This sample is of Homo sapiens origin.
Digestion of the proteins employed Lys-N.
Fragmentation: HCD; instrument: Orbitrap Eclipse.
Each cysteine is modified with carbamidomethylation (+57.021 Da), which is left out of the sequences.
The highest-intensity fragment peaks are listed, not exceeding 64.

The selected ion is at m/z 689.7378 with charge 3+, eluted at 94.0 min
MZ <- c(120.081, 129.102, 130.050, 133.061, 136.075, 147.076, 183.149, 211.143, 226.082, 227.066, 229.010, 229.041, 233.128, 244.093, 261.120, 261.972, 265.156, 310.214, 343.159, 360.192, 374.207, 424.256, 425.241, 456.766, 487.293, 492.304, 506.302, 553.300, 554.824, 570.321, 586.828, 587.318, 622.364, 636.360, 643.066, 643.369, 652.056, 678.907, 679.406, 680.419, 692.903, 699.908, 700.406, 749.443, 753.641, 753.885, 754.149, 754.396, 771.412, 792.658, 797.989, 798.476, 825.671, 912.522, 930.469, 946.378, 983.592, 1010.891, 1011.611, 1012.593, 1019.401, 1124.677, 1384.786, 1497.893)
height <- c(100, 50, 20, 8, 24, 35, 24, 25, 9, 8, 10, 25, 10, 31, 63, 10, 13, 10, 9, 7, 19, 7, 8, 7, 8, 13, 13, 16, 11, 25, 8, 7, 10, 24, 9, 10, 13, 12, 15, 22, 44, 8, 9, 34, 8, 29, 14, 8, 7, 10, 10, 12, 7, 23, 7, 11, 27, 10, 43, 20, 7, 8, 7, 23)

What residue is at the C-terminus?
Q, glutamine.

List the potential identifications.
{"KTRIAEVGGVPYLLPLVNQ": "99%"}

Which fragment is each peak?
y1-NH3 130.050
imm. Y 136.075
y1 147.076
int(LP-CO) 183.149
int(LP) 211.143
y2-NH3 244.093
y2 261.120
int(PLV) 310.214
y3-NH3 343.159
y3 360.192
int(PYL) 374.207
int(PLVN) 424.256
b9++ 456.766
int(PYLL) 487.293
b10++ 506.302
y5-NH3 553.300
b11++ 554.824
y5 570.321
b12++ 636.360
b13++ 692.903
b14++ 749.443
b7 798.476
b9 912.522
b10 1011.611
b13 1384.786
b14 1497.893

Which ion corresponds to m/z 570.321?
Peak m/z 570.321 -> y5: the last 5 residues (PLVNQ), charge 1+.

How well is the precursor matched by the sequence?
Calculated m/z: 689.7369; error: +1.3 ppm.